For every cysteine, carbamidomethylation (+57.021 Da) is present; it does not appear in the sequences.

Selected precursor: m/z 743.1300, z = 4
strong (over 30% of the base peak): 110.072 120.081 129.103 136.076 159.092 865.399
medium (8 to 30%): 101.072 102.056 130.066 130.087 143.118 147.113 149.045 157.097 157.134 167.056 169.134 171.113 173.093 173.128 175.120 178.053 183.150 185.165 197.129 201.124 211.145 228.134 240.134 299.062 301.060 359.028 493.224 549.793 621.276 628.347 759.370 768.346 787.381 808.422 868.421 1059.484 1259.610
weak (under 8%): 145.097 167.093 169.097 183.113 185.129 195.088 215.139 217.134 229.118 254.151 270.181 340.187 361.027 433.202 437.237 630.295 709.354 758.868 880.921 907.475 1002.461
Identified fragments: y1 +R at 175.120, y4 +TGC at 493.224, y6 +GA at 621.276, y7 +F at 768.346, y8 +P at 865.399, y8 2+ at 433.202, y9 +H at 1002.461, y10 +G at 1059.484, y12 +SL at 1259.610, y12 2+ at 630.295, y15 2+ +GSL at 758.868, y16 2+ +G at 787.381, b2 +VG at 157.097, b3 +L at 270.181, a2 at 129.103, int(GL-CO) at 143.118, int(AT-CO) at 145.097, int(GH-CO) at 167.093, int(GL) at 171.113, int(AT) at 173.093, int(SL-CO) at 173.128, int(SL-H2O) at 183.113, int(LP-CO) at 183.150, int(GH) at 195.088, int(SL) at 201.124, int(LP) at 211.145, int(PLE) at 340.187, int(PPLE) at 437.237, E immonium at 102.056, H immonium at 110.072, F immonium at 120.081, W immonium at 159.092, y15 2+ iso1 at 759.370
Call: VGLPPLEKFNNWGGSLSLGHPFGATGCR as its M+1 isotope
Probability: 0.90
Mods: only the fixed ones
Chemical formula: C134H202N38O37S
Theoretical neutral mass: 2967.4814 Da
Intensity explained: 64%
Backbone bonds with an ion: 12 of 27
Protein match: Trifunctional enzyme subunit beta, mitochondrial (HADHB, P55084)
Location: 409-436
Taxon: Homo sapiens
Measured neutral mass: 2968.491 Da (M+1 peak)
Order not fixed by the main ion series: V1-G2, P4-W12, G14-L16, S17-L18, G23-A24, T25-C27

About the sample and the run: Sample: Homo sapiens. Sample details: material: peripheral blood mononuclear cells; treatment: untreated control; extract: cytoplasmic proteins; method: LC-MS/MS, Q Exactive. Proteins were digested with trypsin. The technique used to fragment the peptides was HCD.